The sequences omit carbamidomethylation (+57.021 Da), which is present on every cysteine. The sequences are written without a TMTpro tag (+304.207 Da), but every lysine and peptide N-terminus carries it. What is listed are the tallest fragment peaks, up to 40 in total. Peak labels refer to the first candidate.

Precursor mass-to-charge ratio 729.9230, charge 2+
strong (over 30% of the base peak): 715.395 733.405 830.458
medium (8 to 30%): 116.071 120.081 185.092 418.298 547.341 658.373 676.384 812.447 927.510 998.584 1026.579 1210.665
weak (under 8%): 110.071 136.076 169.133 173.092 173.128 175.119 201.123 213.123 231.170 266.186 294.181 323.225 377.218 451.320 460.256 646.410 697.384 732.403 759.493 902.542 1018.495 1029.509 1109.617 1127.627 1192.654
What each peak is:
- y2+ +VL, 231.170
- b1+ +L, 418.298
- b2+ +E, 547.341
- b3+ +E, 676.384
- b4+ +G, 733.405
- b5+ +P, 830.458
- b6+ +P, 927.510
- b7+ +V, 1026.579
- b8+ +T, 1127.627
- b3-H2O+, 658.373
- b4-H2O+, 715.395
- b5-H2O+, 812.447
- b8-H2O+, 1109.617
- b9-H2O+, 1210.665
- a7+, 998.584
- internal VT-CO, 173.128
- internal VT, 201.123
- internal PPV, 294.181
Likeliest peptide: LEEGPPVTTVL [high]
PTMs: only the fixed ones
Formula: C60[13C]7H112N12[15N]2O21
Precursor mass error: +0.9 ppm
Peptide ends: one end was not made by the enzyme
Order not shown by the fragments: V10-L11

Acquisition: Species: Rattus norvegicus. Sample conditions: material: hippocampus; time: young adult (8 weeks old at start); tmt mix: ethanol gavage and water gavage rats; fraction: 17. The sample was digested using trypsin. The instrument was Q Exactive HF.